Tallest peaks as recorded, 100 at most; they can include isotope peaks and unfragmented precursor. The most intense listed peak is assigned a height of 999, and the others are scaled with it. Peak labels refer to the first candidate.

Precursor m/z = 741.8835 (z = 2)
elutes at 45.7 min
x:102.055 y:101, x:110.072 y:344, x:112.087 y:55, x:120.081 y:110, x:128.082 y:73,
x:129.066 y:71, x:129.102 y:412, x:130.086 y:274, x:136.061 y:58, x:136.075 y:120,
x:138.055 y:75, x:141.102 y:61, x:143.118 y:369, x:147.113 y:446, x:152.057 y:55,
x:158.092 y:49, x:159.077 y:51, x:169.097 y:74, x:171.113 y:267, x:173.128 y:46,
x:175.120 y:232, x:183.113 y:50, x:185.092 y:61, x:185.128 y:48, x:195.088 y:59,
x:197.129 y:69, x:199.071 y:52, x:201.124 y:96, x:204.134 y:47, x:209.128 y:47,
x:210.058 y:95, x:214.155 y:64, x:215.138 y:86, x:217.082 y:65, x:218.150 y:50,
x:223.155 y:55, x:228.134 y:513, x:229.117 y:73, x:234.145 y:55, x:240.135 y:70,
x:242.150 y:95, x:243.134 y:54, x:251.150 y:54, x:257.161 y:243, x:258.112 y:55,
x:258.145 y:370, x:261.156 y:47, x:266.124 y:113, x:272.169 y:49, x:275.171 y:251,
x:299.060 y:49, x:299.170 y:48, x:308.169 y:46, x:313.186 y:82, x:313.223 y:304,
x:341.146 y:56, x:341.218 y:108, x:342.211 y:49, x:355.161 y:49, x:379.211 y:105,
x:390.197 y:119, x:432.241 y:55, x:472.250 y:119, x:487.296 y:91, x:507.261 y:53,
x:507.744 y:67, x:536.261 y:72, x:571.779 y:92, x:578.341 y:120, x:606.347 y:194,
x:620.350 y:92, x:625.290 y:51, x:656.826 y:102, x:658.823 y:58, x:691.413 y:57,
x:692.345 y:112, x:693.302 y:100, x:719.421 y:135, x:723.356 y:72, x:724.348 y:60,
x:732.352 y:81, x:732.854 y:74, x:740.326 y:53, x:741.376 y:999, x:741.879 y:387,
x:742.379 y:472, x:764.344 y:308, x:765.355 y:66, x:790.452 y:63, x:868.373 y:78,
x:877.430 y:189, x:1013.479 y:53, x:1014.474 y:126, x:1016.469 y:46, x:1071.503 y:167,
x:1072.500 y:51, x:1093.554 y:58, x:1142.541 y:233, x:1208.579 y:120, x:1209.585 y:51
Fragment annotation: 147.113 is y1+ +K; 275.171 is y2+ +Q; 390.197 is y3+ +D; 693.302 is y6+ +STD; 764.344 is y7+ +A; 877.430 is y8+ +I; 1014.474 is y9+ +H; 507.744 is y9++; 1071.503 is y10+ +G; 536.261 is y10++; 1142.541 is y11+ +A; 571.779 is y11++; 656.826 is y13++ +GI; 692.345 is y14++ +A; 171.113 is b2+ +VA; 228.134 is b3+ +G; 341.218 is b4+ +I; 719.421 is b8+; 790.452 is b9+ +A; 1093.554 is b12+ +STD; 1208.579 is b13+ +D; 129.102 is y1-H2O+; 130.086 is y1-NH3+; 257.161 is y2-H2O+; 258.145 is y2-NH3+; 143.118 is a2+; 313.223 is a4+; 741.879 is prec++; 129.066 is internal AG; 159.077 is internal AS; 185.128 is internal IA; 195.088 is internal GH; 199.071 is internal TD-H2O; 217.082 is internal TD; 223.155 is internal HI-CO; 242.150 is internal AGI; 251.150 is internal HI; 266.124 is internal AGH; 299.170 is internal GIAG; 308.169 is internal GHI; 313.186 is internal AGIA; 379.211 is internal IAGH; 110.072 is imm H; 742.379 is prec++ iso1; 1072.500 is y10+ iso1; 1209.585 is b13+ iso1
Best match: VAGIAGHIASTDDQK
Estimated confidence: very strong
PTMs: none
Molecular formula: C62H103N19O23
Error: +3.4 ppm
Matched intensity: 62%
Bond coverage: 12 of 14
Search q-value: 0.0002
From protein: Dehydrogenase/reductase SDR family member 4 (dhrs-4, G5EGA6)
Location: 62-76
Residues whose order the peaks leave open: S10-D12

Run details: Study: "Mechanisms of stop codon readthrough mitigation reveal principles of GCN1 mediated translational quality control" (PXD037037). Species listed for the study: Caenorhabditis elegans and Homo sapiens. Cleaved with trypsin. Which instrument and fragmentation? Q Exactive HF and HCD.